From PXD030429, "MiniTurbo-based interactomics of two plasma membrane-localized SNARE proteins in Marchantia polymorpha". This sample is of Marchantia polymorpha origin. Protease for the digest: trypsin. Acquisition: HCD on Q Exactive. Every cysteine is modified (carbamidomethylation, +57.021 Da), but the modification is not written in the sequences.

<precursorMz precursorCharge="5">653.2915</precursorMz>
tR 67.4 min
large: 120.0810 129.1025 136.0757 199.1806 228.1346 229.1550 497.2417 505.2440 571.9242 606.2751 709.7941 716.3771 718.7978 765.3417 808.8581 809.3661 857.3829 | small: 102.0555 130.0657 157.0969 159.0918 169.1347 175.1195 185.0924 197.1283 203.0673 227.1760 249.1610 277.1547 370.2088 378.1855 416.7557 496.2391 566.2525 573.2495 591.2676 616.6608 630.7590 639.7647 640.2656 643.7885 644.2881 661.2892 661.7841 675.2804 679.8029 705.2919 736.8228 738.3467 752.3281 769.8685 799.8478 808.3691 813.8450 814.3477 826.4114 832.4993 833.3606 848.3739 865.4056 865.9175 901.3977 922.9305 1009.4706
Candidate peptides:
#1 DKYAHMSGWSDASIPSGNFSDGAGSRENYR: 90%
Modified residues: none; Calculated monoisotopic mass: 3261.4170 Da; Error: +1.3 ppm; Observed mass: 3261.421 Da; Residues whose order the peaks leave open: D1-S7, G8-D11, S20-D21, G22-Y29
Peak assignments: 102.0555 [imm. E], 120.0810 [imm. F], 136.0757 [imm. Y], 157.0969 [internal-PS-CO], 159.0918 [imm. W], 175.1195 [y1], 185.0924 [internal-PS], 203.0673 [internal-SD], 496.2391 [y9-H2O 2+], 505.2440 [y9 2+], 571.9242 [y16 3+], 573.2495 [b10-H2O 2+], 606.2751 [y11 2+], 630.7590 [b11-H2O 2+], 639.7647 [b11 2+], 640.2656 [b11 2+ iso1], 675.2804 [b12 2+], 679.8029 [y12 2+], 709.7941 [b13-H2O 2+], 718.7978 [b13 2+], 736.8228 [y13 2+], 765.3417 [y14 2+], 799.8478 [y15-H2O 2+], 808.8581 [y15 2+], 809.3661 [y15 2+ iso1], 833.3606 [b7], 848.3739 [y16-H2O 2+], 857.3829 [y16 2+], 1009.4706 [y9]